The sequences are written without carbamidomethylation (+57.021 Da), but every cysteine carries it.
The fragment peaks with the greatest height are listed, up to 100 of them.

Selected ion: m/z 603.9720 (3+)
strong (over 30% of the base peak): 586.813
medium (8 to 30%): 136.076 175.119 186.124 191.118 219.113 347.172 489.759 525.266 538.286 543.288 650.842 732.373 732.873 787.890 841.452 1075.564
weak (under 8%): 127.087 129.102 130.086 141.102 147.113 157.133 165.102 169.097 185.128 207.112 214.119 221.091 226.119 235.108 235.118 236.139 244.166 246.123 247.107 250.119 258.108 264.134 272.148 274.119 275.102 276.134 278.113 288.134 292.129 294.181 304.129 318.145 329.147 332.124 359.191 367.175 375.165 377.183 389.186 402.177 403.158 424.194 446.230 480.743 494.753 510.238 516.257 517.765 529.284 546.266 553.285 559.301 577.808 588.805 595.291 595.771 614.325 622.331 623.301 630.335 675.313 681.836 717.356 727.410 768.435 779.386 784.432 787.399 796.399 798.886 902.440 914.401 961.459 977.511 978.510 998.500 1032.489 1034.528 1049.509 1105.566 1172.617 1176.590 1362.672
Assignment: AFQYGAPPHGGIAPGVDR
Est. probability: 0.99
Modifications: none
Molecular formula: C82H120N24O23
Mass error: -0.9 ppm
Bond coverage: 13 of 17
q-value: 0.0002
Neutral mass: 1808.894 Da
Explained peaks:
136.076  imm. Y
141.102  AP-CO internal
157.133  IA-CO internal
169.097  AP internal
175.119  y1
185.128  IA internal
191.118  a2
219.113  b2
221.091  YG internal
226.119  GAP internal
235.118  PH internal
264.134  QY-CO internal
272.148  y5++
276.134  FQ internal
292.129  QY internal
347.172  b3
489.759  y10++
510.238  b4
529.284  y11-H2O++
538.286  y11++
543.288  y5
559.301  PPHGGI internal
577.808  y12-H2O++
586.813  y12++
614.325  y6
622.331  y13++
650.842  y14++
727.410  y7
732.373  y15++
732.873  y15++ isotope
784.432  y8
787.399  y16-H2O++
787.890  y16-NH3++
796.399  y16++
841.452  y9
978.510  y10
1075.564  y11
1172.617  y12
Probably co-isolated: GTFNLEHDFK/2 at m/z 604.29, with y1 147.113, y2 294.181, y4 546.266, y5 675.313, y7 902.440, b8 914.401, y8 1049.509

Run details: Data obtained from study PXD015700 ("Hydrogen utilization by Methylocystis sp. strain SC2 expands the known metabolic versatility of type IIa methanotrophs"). The biological source of the sample is Methylocystis hydrogenophila. The sample: strain: SC2; material: cells. Cleavage enzyme: trypsin. Instrument for these spectra: Q Exactive.